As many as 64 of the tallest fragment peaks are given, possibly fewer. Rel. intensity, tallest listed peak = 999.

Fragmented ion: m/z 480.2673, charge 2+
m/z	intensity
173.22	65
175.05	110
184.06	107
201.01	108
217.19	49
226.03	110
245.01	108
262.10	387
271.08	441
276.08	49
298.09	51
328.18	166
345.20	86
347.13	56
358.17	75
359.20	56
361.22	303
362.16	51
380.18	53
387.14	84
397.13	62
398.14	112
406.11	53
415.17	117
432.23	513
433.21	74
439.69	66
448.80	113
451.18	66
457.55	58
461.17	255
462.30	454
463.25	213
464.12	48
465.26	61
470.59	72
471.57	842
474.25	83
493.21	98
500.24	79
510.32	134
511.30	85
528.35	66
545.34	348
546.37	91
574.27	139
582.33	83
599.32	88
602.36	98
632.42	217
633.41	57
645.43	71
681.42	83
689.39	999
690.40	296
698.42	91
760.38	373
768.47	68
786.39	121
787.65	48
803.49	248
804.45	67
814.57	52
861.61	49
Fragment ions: {"175.05": "y1 +R", "262.10": "y2 +S", "361.22": "y3 +V", "432.23": "y4 +A", "545.34": "y5 +L", "632.42": "y6 +S", "689.39": "y7 +G", "345.20": "y7++", "803.49": "y8 +N", "271.08": "b2 +[+57.0215]-VN", "328.18": "b3 +G", "415.17": "b4 +S", "599.32": "b6 +LA", "698.42": "b7 +V", "786.39": "y8-NH3", "397.13": "b4-H2O", "398.14": "b4-NH3", "510.32": "b5-H2O", "582.33": "b6-NH3", "681.42": "b7-NH3", "768.47": "b8-NH3", "387.14": "a4", "500.24": "a5", "471.57": "p-H2O++", "362.16": "y3 M+1", "433.21": "y4 M+1", "546.37": "y5 M+1", "633.41": "y6 M+1", "690.40": "y7 M+1", "804.45": "y8 M+1"}
Plausible peptides: {"[+57.0215]-VNGSLAVSR": "85%", "none of these": "15%"}
Modifications: carbamidomethylation on the N-terminus
Molecular formula: C39H70N14O14
Monoisotopic mass: 958.5196 Da
Precursor mass error: +0.5 ppm
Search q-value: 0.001
Precursor neutral mass: 958.520 Da
Residues the ladder does not order: none

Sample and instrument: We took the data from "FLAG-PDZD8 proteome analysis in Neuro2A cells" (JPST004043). Material from Mus musculus was analysed. Experimental condition: strain: Neuro2A; material: anti-FLAG immunoprecipitate from whole cell extract; extract: anti-FLAG affinity purification, SDS-PAGE. The sample was digested using trypsin. Recorded on LTQ Orbitrap. The fragment scans are low resolution (about ±0.5 m/z).